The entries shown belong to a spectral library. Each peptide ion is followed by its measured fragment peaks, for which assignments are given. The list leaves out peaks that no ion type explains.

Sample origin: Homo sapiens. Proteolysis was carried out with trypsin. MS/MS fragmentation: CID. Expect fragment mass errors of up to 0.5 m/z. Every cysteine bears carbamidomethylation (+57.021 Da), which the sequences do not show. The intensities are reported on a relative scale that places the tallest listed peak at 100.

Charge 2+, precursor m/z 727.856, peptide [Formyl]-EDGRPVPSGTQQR
486.29 (6) b4
487.31 (2) b4 13C
592.06 (100) y11++
649.60 (13) y12++
682.40 (5) b6
718.92 (4) parent-H2O++
773.45 (9) y7
774.47 (3) y7 13C
969.57 (17) y9
970.58 (8) y9 13C
1024.57 (1) b10
Confidence: 0.85